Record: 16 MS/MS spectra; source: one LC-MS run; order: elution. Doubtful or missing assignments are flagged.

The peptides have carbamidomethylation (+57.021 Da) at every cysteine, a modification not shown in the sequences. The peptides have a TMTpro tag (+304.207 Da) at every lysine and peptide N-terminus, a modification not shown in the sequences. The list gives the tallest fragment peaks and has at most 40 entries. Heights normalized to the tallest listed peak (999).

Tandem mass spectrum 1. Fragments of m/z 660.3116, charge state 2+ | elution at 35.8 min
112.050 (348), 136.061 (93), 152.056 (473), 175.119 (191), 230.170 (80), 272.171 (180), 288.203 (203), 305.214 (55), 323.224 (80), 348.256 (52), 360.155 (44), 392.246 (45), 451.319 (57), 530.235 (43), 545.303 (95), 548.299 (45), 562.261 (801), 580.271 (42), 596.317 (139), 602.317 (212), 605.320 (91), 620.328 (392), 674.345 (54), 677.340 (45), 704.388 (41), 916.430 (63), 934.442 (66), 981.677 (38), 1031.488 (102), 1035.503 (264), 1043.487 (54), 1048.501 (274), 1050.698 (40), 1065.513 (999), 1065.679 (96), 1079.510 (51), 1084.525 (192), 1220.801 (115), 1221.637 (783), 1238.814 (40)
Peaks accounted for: 288.203 -> y2; 175.119 -> y1; 545.303 -> y4; 934.442 -> b6-98; 305.214 -> tag ion; 674.345 -> y5; 548.299 -> b3-98; 677.340 -> b4-98; 392.246 -> b1
Hits:
1) SSS(ph)EQELR, probability 0.55
2) SS(ph)SEQELR, probability 0.30
3) something unlisted, probability 0.15
From protein: Endophilin-B1 (Sh3glb1, Q9JK48)

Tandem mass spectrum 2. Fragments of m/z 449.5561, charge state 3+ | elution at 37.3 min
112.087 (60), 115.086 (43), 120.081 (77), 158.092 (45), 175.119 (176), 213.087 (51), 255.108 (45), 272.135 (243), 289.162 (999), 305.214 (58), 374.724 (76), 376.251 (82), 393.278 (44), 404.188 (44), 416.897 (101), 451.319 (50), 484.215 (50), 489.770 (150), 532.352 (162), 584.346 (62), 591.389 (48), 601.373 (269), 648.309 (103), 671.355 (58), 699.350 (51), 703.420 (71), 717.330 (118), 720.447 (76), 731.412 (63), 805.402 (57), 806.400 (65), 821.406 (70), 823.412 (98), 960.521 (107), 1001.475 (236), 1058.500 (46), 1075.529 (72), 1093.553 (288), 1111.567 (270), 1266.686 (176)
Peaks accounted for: 289.162 -> y2; 601.373 -> b3-98; 272.135 -> y2-17; 175.119 -> y1; 532.352 -> b2; 717.330 -> y6-98; 960.521 -> b6-98; 648.309 -> y5; 416.897 -> parent-98^3; 376.251 -> b1; 120.081 -> immonium F; 374.724 -> b4-98^2; 112.087 -> immonium R-17; 671.355 -> a3; 305.214 -> tag ion; 699.350 -> b3; 213.087 -> internal PD; 484.215 -> y4-17; 1058.500 -> b6; 158.092 -> y1-17; 404.188 -> y3
Hits:
1) ARS(ph)FPDNR, probability 0.99
Chemical formula: C48[13C]7H89N16[15N]2O19P; Precursor error: +0.0 ppm; Intensity explained: 60%; Cleavages seen: 6 of 7; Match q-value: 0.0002; From protein: Mitogen-activated protein kinase kinase kinase 3 (Map3k3, Q61084)

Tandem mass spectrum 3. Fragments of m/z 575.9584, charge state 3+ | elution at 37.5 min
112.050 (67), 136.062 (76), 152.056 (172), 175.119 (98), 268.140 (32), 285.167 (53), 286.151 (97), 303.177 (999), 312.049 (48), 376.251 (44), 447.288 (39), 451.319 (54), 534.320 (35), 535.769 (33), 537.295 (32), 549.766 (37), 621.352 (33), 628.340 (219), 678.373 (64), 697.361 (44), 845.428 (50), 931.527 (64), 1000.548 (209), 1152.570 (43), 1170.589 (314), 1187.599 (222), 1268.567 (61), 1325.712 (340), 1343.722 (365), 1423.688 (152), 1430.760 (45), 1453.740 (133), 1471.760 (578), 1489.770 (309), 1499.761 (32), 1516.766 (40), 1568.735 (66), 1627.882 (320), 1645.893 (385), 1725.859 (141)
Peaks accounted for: 303.177 -> y2; 1325.712 -> b11-98; 628.340 -> y5; 1000.548 -> b8-98; 1423.688 -> b11; 1725.859 -> parent; 175.119 -> y1; 286.151 -> y2-17; 678.373 -> b5; 931.527 -> b7; 285.167 -> y2-18; 376.251 -> b1; 697.361 -> y6-98; 447.288 -> b2; 549.766 -> b8^2; 534.320 -> b3; 621.352 -> b4
Hits:
1) AASSGPRS(ph)PLDQR, probability 0.99
Chemical formula: C62[13C]7H118N21[15N]2O26P; Precursor error: +0.1 ppm; Intensity explained: 43%; Cleavages seen: 9 of 12; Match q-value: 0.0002; From protein: Chromodomain-helicase-DNA-binding protein 1 (Chd1, P40201)

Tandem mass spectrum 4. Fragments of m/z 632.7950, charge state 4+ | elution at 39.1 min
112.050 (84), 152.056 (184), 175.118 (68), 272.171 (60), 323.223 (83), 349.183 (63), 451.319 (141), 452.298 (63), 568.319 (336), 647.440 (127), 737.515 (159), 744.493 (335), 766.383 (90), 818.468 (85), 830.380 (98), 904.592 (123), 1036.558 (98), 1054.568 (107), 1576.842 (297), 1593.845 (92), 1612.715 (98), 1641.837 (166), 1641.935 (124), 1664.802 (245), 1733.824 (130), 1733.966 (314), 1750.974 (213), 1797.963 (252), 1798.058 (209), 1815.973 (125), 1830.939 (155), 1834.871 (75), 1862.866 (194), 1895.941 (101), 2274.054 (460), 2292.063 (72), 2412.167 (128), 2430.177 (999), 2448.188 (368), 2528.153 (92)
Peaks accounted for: 568.319 -> y5; 1664.802 -> b11; 1862.866 -> b13-98; 1733.824 -> b12-98; 1612.715 -> y14-98; 2528.153 -> parent; 766.383 -> y7-98; 818.468 -> b4; 175.118 -> y1; 349.183 -> y6^2; 272.171 -> y2
Hits:
1) RLEDSEREETDS(ph)EPQAPR, probability 0.75
2) RLEDS(ph)EREETDSEPQAPR, probability 0.05
3) something unlisted, probability 0.20
From protein: Battenin (Cln3, Q61124)

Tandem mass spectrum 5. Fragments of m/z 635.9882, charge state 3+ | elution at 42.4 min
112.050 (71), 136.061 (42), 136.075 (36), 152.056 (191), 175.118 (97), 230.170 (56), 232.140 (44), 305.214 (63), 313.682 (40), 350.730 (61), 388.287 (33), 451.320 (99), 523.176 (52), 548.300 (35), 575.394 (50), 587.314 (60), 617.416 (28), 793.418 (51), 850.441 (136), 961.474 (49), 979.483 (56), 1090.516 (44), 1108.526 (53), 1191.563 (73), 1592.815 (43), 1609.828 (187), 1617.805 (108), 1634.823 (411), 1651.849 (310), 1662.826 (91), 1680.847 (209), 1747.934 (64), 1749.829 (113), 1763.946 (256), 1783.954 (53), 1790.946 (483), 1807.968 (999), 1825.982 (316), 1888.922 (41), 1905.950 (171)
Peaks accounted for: 1905.950 -> parent; 850.441 -> y8; 175.118 -> y1; 1191.563 -> y11-98; 305.214 -> tag ion; 350.730 -> b3-98^2; 979.483 -> y9; 1108.526 -> y10; 793.418 -> y7; 961.474 -> y9-18; 1090.516 -> y10-18; 232.140 -> y2; 136.075 -> immonium Y; 617.416 -> b2
Hits:
1) RRT(ph)EEGPTLSYGR, probability 0.90
Chemical formula: C71[13C]7H130N23[15N]2O28P; Precursor error: -0.1 ppm; Intensity explained: 18%; Cleavages seen: 7 of 12; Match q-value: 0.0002

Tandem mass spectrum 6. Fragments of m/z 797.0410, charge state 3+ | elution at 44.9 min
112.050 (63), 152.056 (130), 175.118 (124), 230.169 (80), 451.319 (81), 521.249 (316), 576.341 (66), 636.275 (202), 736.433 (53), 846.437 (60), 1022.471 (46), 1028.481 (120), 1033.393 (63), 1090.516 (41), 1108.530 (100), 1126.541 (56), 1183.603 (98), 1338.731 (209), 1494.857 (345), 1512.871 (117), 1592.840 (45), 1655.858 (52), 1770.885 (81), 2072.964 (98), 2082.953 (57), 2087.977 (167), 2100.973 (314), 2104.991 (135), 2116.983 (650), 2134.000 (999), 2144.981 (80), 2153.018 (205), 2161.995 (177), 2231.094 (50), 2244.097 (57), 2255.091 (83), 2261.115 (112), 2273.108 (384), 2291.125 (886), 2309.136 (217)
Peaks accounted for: 521.249 -> y4; 636.275 -> y5; 175.118 -> y1; 1108.530 -> b7-98; 1183.603 -> y7; 1770.885 -> b10-98; 576.341 -> b2; 846.437 -> b5-98; 1655.858 -> b9-98
Hits:
1) RDNSS(ph)FDKDDSQMR, probability 0.55
2) RDNS(ph)SFDKDDSQMR, probability 0.35
From protein: R3H domain containing 1 (R3hdm1, E9Q9Q2)

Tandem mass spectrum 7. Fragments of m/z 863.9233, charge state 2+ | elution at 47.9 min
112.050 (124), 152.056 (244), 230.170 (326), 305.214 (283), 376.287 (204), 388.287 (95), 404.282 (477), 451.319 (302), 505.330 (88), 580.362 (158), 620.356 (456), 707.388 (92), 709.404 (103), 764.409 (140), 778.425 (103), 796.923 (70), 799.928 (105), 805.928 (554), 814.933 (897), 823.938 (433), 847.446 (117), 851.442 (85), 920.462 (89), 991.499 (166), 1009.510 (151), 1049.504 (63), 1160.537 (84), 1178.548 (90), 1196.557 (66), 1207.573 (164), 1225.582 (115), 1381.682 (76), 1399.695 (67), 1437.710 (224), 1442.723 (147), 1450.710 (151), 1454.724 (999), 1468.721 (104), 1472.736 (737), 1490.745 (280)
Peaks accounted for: 814.933 -> parent-98^2; 404.282 -> b1; 620.356 -> b3; 451.319 -> y1; 305.214 -> tag ion; 376.287 -> a1; 580.362 -> y2; 1009.510 -> y7-98; 764.409 -> b5; 1225.582 -> y9-98; 709.404 -> y3; 778.425 -> y4-98; 707.388 -> b4; 1178.548 -> b9-98; 920.462 -> b7-98; 505.330 -> b2; 851.442 -> b6; 1049.504 -> b8-98
Hits:
1) VTDSGSS(ph)EEK, probability 0.99
Chemical formula: C56[13C]14H118N13[15N]4O30P; Precursor error: +0.1 ppm; Intensity explained: 42%; Cleavages seen: 9 of 9; From protein: Osteopontin (Spp1, P10923)

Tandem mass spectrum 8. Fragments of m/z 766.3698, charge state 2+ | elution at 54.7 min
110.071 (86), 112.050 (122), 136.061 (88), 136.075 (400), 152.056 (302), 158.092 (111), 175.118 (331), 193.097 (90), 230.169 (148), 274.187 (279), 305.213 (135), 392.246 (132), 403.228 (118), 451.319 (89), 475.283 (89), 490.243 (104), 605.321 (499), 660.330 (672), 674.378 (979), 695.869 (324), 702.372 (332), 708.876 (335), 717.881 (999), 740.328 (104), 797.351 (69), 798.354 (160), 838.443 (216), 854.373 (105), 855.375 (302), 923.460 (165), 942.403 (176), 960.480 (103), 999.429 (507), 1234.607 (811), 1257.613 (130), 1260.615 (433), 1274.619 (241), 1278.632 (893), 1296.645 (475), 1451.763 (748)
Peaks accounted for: 660.330 -> y5; 175.118 -> y1; 274.187 -> y2; 305.213 -> tag ion; 403.228 -> y3; 158.092 -> y1-17; 475.283 -> b2-98
Hits:
1) TS(ph)LADQEEVR, probability 0.55
2) T(ph)SLADQEEVR, probability 0.30
From protein: Phospholipid-transporting ATPase IA (Atp8a1, P70704)

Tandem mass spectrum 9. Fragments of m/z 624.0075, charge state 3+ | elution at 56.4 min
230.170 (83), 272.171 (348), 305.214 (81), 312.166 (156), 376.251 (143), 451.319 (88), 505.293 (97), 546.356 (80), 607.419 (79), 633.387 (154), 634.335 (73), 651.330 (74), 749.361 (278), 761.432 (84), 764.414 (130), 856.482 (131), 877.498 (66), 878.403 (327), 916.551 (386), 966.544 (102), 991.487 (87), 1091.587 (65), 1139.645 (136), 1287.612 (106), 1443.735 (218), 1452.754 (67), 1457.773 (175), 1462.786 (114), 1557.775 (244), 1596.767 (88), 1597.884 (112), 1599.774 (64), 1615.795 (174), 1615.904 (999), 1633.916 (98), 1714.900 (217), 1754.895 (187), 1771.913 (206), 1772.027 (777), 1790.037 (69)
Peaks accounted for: 916.551 -> y5; 633.387 -> b4; 376.251 -> b1; 1139.645 -> y8-98; 856.482 -> b7-98; 451.319 -> y1; 305.214 -> tag ion; 546.356 -> b3; 607.419 -> y2
Hits:
1) AGLSPGS(ph)PPDRK, probability 0.98
Chemical formula: C66[13C]14H135N18[15N]4O26P; Precursor error: +0.0 ppm; Intensity explained: 18%; Cleavages seen: 6 of 11; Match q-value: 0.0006; From protein: Kinesin-like protein KIF7 (Kif7, B7ZNG0)

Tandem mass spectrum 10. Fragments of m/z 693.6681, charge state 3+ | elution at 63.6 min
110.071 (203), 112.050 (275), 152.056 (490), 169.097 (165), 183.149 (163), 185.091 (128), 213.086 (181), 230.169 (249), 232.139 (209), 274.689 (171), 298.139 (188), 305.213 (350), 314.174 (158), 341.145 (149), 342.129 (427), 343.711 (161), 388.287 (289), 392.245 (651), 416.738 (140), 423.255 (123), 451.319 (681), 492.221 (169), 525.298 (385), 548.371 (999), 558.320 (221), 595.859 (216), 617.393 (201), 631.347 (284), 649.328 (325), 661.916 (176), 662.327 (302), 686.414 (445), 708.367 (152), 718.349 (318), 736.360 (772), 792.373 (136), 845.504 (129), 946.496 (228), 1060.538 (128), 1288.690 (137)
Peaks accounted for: 548.371 -> y2; 736.360 -> b4; 451.319 -> y1; 392.245 -> b1; 305.213 -> tag ion; 649.328 -> b3; 718.349 -> b4-18; 946.496 -> b6; 617.393 -> y3-98; 274.689 -> y2^2; 708.367 -> a4; 1060.538 -> b7
Hits:
1) SPCSPLNCGSS(ph)PK, probability 0.90
2) SPCSPLNCGS(ph)SPK, probability 0.05
Chemical formula: C71[13C]14H142N19[15N]4O30PS2; Precursor error: +0.1 ppm; Intensity explained: 44%; Cleavages seen: 7 of 12; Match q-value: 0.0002; From protein: Protein tyrosine phosphatase domain-containing protein 1 (Ptpdc1, Q6NZK8)

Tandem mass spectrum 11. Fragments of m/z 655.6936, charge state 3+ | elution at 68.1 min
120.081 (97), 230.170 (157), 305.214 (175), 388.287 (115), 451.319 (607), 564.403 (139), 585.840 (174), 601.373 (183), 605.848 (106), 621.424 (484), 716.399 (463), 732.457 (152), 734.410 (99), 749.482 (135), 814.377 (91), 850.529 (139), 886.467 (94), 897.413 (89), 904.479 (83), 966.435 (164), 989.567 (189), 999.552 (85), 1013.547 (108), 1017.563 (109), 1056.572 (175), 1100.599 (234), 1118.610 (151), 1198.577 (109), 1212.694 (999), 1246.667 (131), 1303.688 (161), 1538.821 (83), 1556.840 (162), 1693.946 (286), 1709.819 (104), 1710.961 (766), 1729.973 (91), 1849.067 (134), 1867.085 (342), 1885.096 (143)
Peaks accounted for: 451.319 -> y1; 621.424 -> y3; 716.399 -> b4-98; 601.373 -> b3-98; 305.214 -> tag ion; 1303.688 -> b10-98; 732.457 -> y4-17; 1118.610 -> b8-98; 564.403 -> y2; 850.529 -> y5; 749.482 -> y4; 1246.667 -> b9-98; 1198.577 -> b8-18; 1017.563 -> b7-98; 814.377 -> b4; 897.413 -> b5-18; 904.479 -> b6-98
Hits:
1) RAS(ph)DTSLTQGLK, probability 0.85
2) RASDT(ph)SLTQGLK, probability 0.10
3) RASDTS(ph)LTQGLK, probability 0.05
Chemical formula: C68[13C]14H144N19[15N]4O29P; Precursor error: +0.0 ppm; Intensity explained: 41%; Cleavages seen: 6 of 11; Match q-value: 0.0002; From protein: Serine/threonine-protein kinase SIK1 (Sik1, Q60670)

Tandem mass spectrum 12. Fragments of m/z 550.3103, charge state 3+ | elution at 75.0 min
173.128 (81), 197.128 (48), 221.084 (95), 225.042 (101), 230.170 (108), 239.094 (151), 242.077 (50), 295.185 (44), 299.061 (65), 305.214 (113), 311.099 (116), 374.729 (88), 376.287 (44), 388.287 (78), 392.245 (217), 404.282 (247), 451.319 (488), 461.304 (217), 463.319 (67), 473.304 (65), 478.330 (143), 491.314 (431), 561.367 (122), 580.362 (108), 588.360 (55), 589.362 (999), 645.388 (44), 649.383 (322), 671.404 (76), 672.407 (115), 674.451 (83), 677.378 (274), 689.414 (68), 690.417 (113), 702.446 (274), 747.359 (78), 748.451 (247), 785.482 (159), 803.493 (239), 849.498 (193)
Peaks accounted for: 589.362 -> b3; 451.319 -> y1; 649.383 -> y3-98; 702.446 -> b4; 404.282 -> b1; 748.451 -> y4-98; 803.493 -> b5; 461.304 -> b2; 849.498 -> y5-98; 785.482 -> b5-18; 561.367 -> a3; 305.214 -> tag ion; 580.362 -> y2; 374.729 -> y4-98^2; 674.451 -> a4; 747.359 -> y3; 376.287 -> a1
Hits:
1) VGQITVS(ph)EK, probability 0.99
Chemical formula: C57[13C]14H124N13[15N]4O24P; Precursor error: -0.2 ppm; Intensity explained: 61%; Cleavages seen: 8 of 8; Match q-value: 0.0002; From protein: Unconventional myosin-IXb (Myo9b, Q9QY06)

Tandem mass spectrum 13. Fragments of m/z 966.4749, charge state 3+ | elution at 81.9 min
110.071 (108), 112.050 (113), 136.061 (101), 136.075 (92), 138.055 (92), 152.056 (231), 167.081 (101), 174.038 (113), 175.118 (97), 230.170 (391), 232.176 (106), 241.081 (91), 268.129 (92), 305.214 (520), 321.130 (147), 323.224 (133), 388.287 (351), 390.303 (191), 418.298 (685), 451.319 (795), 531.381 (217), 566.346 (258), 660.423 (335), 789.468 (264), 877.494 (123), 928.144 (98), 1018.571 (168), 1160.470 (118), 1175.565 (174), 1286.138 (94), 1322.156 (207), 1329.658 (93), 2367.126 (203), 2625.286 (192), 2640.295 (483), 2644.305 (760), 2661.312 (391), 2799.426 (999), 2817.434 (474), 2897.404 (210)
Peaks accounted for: 451.319 -> y1; 418.298 -> b1; 305.214 -> tag ion; 660.423 -> b3; 789.468 -> b4; 566.346 -> y2; 531.381 -> b2; 2897.404 -> parent; 390.303 -> a1; 1018.571 -> b6; 877.494 -> y5-98
Hits:
1) LLEEQTCEAASETRS(ph)IEDK, probability 0.65
2) LLEEQTCEAAS(ph)ETRSIEDK, probability 0.15
3) LLEEQTCEAASET(ph)RSIEDK, probability 0.10
From protein: A-kinase anchor protein 8 (Akap8, Q9DBR0)

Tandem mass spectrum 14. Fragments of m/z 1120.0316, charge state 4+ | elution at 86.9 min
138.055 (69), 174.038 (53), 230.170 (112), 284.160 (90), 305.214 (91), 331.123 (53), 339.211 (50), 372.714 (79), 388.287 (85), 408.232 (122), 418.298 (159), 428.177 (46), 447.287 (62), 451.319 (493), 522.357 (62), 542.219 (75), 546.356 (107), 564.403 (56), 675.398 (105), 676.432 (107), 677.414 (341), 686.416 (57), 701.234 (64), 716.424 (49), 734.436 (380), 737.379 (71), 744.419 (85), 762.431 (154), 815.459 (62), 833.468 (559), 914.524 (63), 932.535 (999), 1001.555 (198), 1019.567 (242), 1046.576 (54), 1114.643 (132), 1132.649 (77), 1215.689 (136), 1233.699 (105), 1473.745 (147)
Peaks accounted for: 932.535 -> b6; 833.468 -> b5; 451.319 -> y1; 734.436 -> y4; 677.414 -> y3; 1019.567 -> b7; 1001.555 -> b7-18; 418.298 -> b1; 762.431 -> b4; 1473.745 -> y11; 1215.689 -> b9-18; 1114.643 -> b8-18; 546.356 -> b2; 675.398 -> b3; 1233.699 -> b9; 305.214 -> tag ion; 744.419 -> b4-18; 1132.649 -> b8; 542.219 -> internal PSQDN; 737.379 -> y11^2; 914.524 -> b6-18; 815.459 -> b5-18; 1046.576 -> y7; 331.123 -> internal DSQ; 339.211 -> y3^2; 716.424 -> y4-18; 428.177 -> internal PSQD
Hits:
1) LQESAVSLTVASDDSQDVESGASNQT(ph)PSQDNPTGPEK, probability 0.25
2) LQESAVSLTVASDDS(ph)QDVESGASNQTPSQDNPTGPEK, probability 0.15
3) LQESAVSLTVASDDSQDVES(ph)GASNQTPSQDNPTGPEK, probability 0.15
4) LQESAVSLTVASDDSQDVESGAS(ph)NQTPSQDNPTGPEK, probability 0.15
5) something unlisted, probability 0.30

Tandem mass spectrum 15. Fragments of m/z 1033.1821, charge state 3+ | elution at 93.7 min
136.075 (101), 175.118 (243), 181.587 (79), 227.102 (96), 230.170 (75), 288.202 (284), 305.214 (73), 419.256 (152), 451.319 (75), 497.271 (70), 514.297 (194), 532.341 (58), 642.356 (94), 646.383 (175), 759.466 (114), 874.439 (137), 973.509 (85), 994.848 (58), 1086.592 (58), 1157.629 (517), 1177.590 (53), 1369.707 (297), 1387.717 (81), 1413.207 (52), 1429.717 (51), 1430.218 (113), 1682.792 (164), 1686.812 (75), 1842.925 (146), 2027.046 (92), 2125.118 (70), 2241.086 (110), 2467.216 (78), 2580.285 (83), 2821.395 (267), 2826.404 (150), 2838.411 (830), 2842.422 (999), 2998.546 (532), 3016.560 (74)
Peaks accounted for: 1157.629 -> y10-98; 1369.707 -> b10-18; 288.202 -> y2; 175.118 -> y1; 514.297 -> y4; 646.383 -> b3; 419.256 -> b1; 1842.925 -> b14; 874.439 -> y7-98; 759.466 -> b4; 2241.086 -> y20-98; 136.075 -> immonium Y; 227.102 -> internal PE; 642.356 -> y5; 2027.046 -> b16; 1387.717 -> b10; 305.214 -> tag ion; 497.271 -> y4-17; 1086.592 -> y9-98; 532.341 -> b2; 1177.590 -> y21-98^2
Hits:
1) NLNIGSSYAYSRPDALVYS(ph)QPEIR, probability 0.99
Chemical formula: C128[13C]7H211N34[15N]2O45P; Precursor error: +0.1 ppm; Intensity explained: 45%; Cleavages seen: 11 of 23; From protein: Tyrosine-protein phosphatase non-receptor type 21 (Ptpn21, Q62136)

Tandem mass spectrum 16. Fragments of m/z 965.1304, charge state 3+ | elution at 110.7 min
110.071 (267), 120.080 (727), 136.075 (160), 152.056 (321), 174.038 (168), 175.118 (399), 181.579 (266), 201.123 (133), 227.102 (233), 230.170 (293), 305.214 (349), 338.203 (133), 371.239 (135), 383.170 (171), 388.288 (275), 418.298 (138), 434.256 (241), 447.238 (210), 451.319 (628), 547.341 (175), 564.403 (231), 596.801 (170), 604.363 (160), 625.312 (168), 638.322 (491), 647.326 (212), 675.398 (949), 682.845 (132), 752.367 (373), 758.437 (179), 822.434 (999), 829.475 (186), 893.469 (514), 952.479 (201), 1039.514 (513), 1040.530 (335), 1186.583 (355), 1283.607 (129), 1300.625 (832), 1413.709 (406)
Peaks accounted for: 822.434 -> b5; 675.398 -> b4; 1300.625 -> y12; 120.080 -> immonium F; 893.469 -> b6; 1039.514 -> y10; 638.322 -> y6; 1413.709 -> y13; 175.118 -> y1; 752.367 -> y7; 1186.583 -> y11; 305.214 -> tag ion; 1040.530 -> b7; 434.256 -> b1; 447.238 -> y4-17; 952.479 -> y9; 829.475 -> b6-64; 758.437 -> b5-64; 547.341 -> b2; 604.363 -> b3; 201.123 -> internal TV; 1283.607 -> y12-17
Hits:
1) ELGAM(ox)AFS(ph)TTAINFSTVNSSAAFR, probability 0.55
2) ELGAM(ox)AFST(ph)TAINFSTVNSSAAFR, probability 0.30
3) ELGAM(ox)AFSTT(ph)AINFSTVNSSAAFR, probability 0.10

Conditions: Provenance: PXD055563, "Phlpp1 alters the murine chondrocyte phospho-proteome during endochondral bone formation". Taxonomy: Mus musculus. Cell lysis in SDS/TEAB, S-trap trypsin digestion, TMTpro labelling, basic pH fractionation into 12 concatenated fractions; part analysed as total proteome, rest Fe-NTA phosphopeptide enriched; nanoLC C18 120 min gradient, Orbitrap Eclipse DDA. Sample details: material: chondrocytes; extract: phosphopeptide enriched (Fe-NTA); fraction: 01. Proteins were digested with trypsin.